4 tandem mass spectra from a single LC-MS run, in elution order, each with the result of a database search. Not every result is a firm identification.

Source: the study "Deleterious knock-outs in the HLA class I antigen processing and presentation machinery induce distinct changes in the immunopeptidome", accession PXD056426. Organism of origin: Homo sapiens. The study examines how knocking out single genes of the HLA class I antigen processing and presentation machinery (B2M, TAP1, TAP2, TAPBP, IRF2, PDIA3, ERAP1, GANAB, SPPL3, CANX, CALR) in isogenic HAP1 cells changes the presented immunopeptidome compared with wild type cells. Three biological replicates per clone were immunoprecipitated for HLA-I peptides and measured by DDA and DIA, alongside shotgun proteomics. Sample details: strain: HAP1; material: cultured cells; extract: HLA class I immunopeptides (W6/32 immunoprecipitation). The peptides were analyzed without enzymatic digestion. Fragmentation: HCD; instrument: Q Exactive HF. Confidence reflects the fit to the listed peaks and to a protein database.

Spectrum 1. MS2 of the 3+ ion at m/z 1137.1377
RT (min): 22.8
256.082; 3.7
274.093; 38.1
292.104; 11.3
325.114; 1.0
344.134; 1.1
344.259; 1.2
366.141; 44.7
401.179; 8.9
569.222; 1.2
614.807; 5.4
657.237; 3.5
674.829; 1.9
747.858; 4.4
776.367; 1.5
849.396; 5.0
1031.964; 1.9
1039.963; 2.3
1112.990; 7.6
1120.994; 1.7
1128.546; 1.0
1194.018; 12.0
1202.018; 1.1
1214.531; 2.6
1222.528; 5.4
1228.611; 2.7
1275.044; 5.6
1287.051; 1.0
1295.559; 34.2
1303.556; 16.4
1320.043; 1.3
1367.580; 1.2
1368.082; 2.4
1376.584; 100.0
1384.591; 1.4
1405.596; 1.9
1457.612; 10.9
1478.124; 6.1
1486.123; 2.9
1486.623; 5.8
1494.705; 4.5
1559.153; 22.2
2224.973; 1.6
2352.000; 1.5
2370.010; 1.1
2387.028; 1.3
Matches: none found
Observed mass: 3408.391 Da

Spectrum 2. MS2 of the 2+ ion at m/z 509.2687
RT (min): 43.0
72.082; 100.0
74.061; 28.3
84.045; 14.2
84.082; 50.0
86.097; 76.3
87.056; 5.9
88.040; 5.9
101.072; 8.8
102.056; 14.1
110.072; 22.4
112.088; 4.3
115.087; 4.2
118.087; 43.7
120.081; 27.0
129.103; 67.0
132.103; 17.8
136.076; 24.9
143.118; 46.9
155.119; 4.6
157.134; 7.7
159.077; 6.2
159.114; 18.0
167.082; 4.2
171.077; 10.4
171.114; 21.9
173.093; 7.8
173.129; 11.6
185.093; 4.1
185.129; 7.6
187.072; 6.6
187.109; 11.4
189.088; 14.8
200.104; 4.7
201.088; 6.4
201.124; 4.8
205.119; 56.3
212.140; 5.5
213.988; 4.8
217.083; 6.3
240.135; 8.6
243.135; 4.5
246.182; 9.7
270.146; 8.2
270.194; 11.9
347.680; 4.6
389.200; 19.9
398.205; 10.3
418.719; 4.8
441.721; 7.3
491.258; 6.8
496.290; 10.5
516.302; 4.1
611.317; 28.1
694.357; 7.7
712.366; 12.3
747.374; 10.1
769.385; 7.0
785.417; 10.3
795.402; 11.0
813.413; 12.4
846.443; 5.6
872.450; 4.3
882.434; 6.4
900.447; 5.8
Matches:
- RLPEDTTSV: 0.95
PTMs: none | Formula: C42H72N12O17 | Precursor mass error: +8.8 ppm | Backbone bonds with an ion: 6 of 8 | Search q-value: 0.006 | Observed mass: 1016.523 Da
Fragment assignments:
imm(V): 72.082
imm(L/I): 86.097
y2+: 205.119
y1+: 118.087
imm(T): 74.061
b5+: 611.317
TS internal: 189.088
imm(E-H2O): 84.045
imm(E): 102.056
b7+: 813.413
b6+: 712.366
b2+: 270.194
y2-H2O+: 187.109
b7-H2O+: 795.402
b4+: 496.290
TS-H2O internal: 171.077
a7+: 785.417
b7-H2O++: 398.205
b4-NH3++: 240.135
b6-H2O+: 694.357
b8-H2O++: 441.721
b8-H2O+: 882.434
DT internal: 217.083
imm(D): 88.040
b8+: 900.447
b6-H2O++: 347.680
a8+: 872.450
imm(R-NH3): 112.088

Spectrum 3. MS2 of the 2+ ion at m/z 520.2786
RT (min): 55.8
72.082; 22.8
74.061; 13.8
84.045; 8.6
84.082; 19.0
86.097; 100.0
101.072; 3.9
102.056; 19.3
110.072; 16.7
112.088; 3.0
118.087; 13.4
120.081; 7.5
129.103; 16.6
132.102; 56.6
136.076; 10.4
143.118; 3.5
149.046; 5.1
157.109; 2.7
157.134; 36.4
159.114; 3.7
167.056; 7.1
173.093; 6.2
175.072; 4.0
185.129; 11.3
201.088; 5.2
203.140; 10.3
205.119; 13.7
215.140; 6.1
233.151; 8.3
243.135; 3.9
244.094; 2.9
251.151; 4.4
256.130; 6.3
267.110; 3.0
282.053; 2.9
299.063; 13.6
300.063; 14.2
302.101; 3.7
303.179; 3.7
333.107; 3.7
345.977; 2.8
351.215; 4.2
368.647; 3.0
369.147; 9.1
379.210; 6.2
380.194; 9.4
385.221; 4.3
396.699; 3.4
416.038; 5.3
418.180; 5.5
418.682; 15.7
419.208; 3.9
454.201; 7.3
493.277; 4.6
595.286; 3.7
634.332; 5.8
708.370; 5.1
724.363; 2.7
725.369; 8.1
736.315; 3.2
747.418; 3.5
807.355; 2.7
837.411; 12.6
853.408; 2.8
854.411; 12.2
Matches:
- LEHLTNEAL: 0.95
PTMs: none | Formula: C45H74N12O16 | Precursor mass error: +7.8 ppm | Backbone bonds with an ion: 6 of 8 | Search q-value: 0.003 | Observed mass: 1038.543 Da
Fragment assignments:
imm(L/I): 86.097
y1+: 132.102
imm(E): 102.056
imm(H): 110.072
imm(T): 74.061
b7+: 837.411
y2-H2O+: 185.129
y2+: 203.140
b3+: 380.194
imm(E-H2O): 84.045
a2+: 215.140
b6+: 708.370
b4+: 493.277
b2+: 243.135
b7++: 419.208

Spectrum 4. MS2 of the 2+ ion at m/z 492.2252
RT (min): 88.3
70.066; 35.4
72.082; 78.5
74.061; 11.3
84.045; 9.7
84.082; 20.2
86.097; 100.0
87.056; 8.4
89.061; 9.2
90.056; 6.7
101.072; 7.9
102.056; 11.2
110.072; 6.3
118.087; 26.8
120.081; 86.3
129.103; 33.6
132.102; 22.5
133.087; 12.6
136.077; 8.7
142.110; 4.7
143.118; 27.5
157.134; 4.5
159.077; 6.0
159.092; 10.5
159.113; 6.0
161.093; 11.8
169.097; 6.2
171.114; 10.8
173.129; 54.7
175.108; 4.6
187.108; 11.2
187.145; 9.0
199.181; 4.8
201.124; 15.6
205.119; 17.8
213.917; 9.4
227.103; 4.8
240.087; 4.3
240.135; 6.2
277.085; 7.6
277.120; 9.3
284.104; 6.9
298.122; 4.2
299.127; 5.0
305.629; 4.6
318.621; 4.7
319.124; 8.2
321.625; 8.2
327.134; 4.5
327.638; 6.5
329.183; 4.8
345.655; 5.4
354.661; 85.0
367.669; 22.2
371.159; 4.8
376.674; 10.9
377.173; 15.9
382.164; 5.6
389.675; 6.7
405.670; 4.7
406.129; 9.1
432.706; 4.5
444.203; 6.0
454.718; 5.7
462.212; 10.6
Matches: unknown
Observed mass: 982.436 Da